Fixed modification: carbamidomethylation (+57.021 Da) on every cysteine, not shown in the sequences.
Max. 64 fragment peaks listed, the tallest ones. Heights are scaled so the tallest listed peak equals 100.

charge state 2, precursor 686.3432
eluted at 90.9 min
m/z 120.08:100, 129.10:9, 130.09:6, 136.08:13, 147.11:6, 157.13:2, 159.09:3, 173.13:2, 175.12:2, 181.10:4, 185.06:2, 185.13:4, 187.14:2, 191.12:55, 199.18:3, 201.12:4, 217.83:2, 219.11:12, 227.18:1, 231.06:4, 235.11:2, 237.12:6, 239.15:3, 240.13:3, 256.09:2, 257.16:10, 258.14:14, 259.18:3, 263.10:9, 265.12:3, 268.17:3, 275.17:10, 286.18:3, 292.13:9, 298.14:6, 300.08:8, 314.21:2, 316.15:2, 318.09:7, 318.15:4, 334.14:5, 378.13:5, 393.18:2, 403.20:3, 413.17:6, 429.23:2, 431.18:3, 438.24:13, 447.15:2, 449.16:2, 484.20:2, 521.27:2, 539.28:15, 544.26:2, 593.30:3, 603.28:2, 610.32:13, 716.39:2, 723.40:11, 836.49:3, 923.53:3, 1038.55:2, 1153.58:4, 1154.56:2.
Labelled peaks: 147.11 is y1; 275.17 is y2; 438.24 is y3; 539.28 is y4; 610.32 is y5; 723.40 is y6; 836.49 is y7; 923.53 is y8; 1038.55 is y9; 1153.58 is y10; 219.11 is b2; 334.14 is b3; 449.16 is b4; 129.10 is y1-H2O; 130.09 is y1-NH3; 257.16 is y2-H2O; 258.14 is y2-NH3; 521.27 is y4-H2O; 593.30 is y5-NH3; 191.12 is a2; 157.13 is int(LA-CO); 173.13 is int(SL-CO); 185.13 is int(LA); 199.18 is int(LL-CO); 201.12 is int(SL); 227.18 is int(LL); 231.06 is int(DD); 235.11 is int(FD-CO); 237.12 is int(TY-CO); 263.10 is int(FD); 265.12 is int(TY); 268.17 is int(LAT-H2O); 286.18 is int(LAT); 292.13 is int(YQ); 298.14 is int(DSL-H2O); 300.08 is int(DDS-H2O); 314.21 is int(SLL); 316.15 is int(DSL); 318.09 is int(DDS); 378.13 is int(FDD); 393.18 is int(TYQ); 429.23 is int(DSLL); 431.18 is int(DDSL); 120.08 is Imm-F; 136.08 is Imm-Y
Best match: AFDDSLLATYQK
Conf.: 99%
Modified residues: none; Elemental formula: C62H94N14O21; Share of listed intensity explained: 89%; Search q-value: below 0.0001; Observed mass: 1370.672 Da

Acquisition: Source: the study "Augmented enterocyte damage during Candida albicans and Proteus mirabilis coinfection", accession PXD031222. The study covers Candida albicans and Proteus mirabilis HI4320. Sample details: strain: HI4320; medium: KBM cell culture medium; treatment: none (unconditioned medium); time: 5 h. Protein digestion was performed with trypsin. Acquired on Q Exactive HF.